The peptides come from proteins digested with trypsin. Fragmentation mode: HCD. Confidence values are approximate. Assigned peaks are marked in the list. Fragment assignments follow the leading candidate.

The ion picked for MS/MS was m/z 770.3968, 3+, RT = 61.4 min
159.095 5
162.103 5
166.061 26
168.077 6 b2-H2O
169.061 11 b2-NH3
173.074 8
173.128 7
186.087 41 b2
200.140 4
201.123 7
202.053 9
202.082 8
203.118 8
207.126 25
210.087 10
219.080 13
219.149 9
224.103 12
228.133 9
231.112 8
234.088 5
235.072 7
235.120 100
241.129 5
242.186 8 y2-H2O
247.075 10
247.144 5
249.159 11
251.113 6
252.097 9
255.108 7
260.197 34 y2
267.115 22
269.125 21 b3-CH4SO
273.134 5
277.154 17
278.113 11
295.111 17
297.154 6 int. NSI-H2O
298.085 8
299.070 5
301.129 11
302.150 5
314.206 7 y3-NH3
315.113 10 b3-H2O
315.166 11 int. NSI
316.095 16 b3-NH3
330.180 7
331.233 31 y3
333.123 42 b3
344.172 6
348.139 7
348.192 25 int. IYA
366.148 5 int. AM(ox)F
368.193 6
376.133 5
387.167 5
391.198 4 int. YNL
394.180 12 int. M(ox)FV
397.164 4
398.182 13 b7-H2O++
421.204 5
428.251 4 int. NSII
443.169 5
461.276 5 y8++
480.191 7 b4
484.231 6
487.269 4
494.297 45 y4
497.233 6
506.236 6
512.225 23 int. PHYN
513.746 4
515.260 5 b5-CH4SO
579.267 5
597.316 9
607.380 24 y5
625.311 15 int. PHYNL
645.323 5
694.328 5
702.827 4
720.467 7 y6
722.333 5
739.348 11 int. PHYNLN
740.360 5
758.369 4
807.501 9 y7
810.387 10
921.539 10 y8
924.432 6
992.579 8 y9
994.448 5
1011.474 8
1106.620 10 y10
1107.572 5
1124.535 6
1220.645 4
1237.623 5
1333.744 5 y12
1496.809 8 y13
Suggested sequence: NAM(ox)FVPHYNLNANSIIYALK (confidence 0.50); alternatively NAM(ox)FVPHYNLNANSILYALK (confidence 0.50)
Mass alone cannot separate the I and L versions.
Observed mass: 2308.169 Da